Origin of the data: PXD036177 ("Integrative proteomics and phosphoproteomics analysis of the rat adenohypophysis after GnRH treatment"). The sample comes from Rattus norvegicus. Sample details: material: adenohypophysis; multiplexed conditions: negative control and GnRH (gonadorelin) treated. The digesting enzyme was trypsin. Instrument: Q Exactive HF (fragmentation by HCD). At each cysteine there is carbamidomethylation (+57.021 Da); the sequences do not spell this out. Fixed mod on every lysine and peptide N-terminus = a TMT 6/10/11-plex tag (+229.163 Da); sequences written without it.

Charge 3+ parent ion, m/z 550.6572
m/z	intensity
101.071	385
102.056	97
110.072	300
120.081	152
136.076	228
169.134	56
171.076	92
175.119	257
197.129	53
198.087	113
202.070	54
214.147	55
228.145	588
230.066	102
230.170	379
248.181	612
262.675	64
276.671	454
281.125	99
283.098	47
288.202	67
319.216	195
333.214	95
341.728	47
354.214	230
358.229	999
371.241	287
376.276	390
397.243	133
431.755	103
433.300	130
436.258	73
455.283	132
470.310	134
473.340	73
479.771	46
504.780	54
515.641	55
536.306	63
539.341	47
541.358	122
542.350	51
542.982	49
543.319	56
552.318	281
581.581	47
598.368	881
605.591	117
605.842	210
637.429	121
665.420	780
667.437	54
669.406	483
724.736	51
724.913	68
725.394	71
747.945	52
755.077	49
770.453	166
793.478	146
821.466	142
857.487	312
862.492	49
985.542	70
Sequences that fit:
1) QPPIQSTAGAVPVR (confidence 0.99)
Modifications: only the fixed ones
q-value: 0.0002
What each peak is: {"y1": 175.119, "y3": 371.241, "y4": 470.310, "y6": 598.368, "y7": 669.406, "y8": 770.453, "y9": 857.487, "y10": 985.542, "b1": 358.229, "b2": 455.283, "b4": 665.420, "b5": 793.478, "y3-NH3": 354.214, "b6-H2O": 862.492, "a4": 637.429, "internal-VP-CO": 169.134, "internal-VP": 197.129, "internal-PPIQ": 436.258, "Q immonium": 101.071, "whole tag": 230.170}